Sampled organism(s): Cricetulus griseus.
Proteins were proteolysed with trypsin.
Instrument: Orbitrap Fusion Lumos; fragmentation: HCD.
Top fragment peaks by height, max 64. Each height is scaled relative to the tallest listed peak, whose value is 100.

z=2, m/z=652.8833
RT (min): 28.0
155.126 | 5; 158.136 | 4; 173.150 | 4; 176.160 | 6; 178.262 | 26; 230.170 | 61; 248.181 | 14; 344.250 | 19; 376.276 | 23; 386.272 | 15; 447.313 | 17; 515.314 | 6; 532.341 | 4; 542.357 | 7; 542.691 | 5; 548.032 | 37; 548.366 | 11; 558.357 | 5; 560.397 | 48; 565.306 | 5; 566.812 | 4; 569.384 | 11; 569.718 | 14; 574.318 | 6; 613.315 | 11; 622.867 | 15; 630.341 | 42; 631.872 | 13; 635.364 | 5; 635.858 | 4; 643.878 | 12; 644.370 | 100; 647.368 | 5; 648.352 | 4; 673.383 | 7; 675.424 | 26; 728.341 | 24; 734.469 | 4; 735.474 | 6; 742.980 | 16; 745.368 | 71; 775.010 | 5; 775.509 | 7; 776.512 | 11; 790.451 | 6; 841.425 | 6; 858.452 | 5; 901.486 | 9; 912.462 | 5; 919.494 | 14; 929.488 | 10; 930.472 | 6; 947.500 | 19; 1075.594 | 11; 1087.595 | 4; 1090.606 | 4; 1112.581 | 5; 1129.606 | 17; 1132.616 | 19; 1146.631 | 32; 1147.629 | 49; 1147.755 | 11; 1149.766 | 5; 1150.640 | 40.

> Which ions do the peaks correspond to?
{"376.276": "y1 +K(tmt)", "447.313": "y2 +A", "560.397": "y3 +I", "675.424": "y4 +D", "790.451": "y5 +D", "919.494": "y6 +E", "386.272": "b1 +(tmt)-R", "515.314": "b2 +E", "630.341": "b3 +D", "745.368": "b4 +D", "858.452": "b5 +I", "929.488": "b6 +A", "901.486": "y6-18", "613.315": "b3-17", "728.341": "b4-17", "841.425": "b5-17", "912.462": "b6-17", "643.878": "precursor-18^2+", "644.370": "precursor-17^2+", "230.170": "intact tag"}

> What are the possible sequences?
(tmt)-REDDIAK(tmt) (very high)

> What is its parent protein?
Xanthine dehydrogenase/oxidase (H671_7g18408, A0A061I0X3), residues 514 to 520; it is shared, with other genes numbering 1.